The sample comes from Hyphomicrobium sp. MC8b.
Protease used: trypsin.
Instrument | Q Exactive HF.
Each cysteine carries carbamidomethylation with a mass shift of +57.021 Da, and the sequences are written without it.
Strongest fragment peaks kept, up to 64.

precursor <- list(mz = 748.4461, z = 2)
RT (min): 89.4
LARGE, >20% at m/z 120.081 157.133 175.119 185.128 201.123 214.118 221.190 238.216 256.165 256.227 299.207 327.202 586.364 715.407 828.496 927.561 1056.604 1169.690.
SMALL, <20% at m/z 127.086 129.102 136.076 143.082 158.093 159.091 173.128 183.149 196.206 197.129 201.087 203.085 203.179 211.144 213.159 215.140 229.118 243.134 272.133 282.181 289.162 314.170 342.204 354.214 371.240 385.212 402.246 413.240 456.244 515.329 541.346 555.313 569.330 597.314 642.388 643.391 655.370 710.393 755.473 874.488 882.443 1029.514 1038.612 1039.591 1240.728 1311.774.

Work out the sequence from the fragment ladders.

The neutral mass calculated from the precursor m/z 748.4461 and charge 2+ is 1494.878 Da.

The y ions, taken from the C-terminus, build up from water plus a proton (19.018):
y1 175.119: +156.101 = R
y2 289.162: +114.043 = N
y3 402.246: +113.084 = L/I
y4 515.329: +113.083 = L/I
y5 586.364: +71.035 = A
y6 715.407: +129.043 = E
y7 828.496: +113.089 = L/I
y8 927.561: +99.065 = V
y9 1056.604: +129.043 = E
y10 1169.690: +113.086 = L/I
y11 1240.728: +71.038 = A
y12 1311.774: +71.046 = A
What is left from the last y ion to MH+: 184.11 = tentatively A + L/I, order unknown

b series | from N-terminus | start H+ (1.007):
b2 185.128: +184.121 = tentatively A + L/I, order unknown
b3 256.165: +71.037 = A
b4 327.202: +71.037 = A
b6 569.330: +242.128 = tentatively E + L/I, or K + N, order unknown

Putting the steps together: [184.121 Da]AALEVLEALLNR. This is not a full sequence. L is written for L/I.

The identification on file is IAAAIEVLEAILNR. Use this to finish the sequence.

184.121 Da is IA, whose residues add up to 184.121.
Peptide mass: 1494.877 Da (calculated).

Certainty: very high, 99%
Ion assignments:
1056.604,y_9
256.165,b_3
185.128,b_2
828.496,y_7
927.561,y_8
327.202,b_4
1169.690,y_10
715.407,y_6
157.133,a_2
175.119,y_1
586.364,y_5
299.207,a_4
214.118,int AAA
201.123,int EV-CO
1311.774,y_12
402.246,y_3
1240.728,y_11
314.170,int AIE
515.329,y_4
243.134,int IE
289.162,y_2
215.140,int IE-CO
569.330,b_6
229.118,int EV
272.133,y_2-NH3
413.240,int AIEV
158.093,y_1-NH3
213.159,int VL
143.082,int AA
342.204,int IEV
201.087,int EA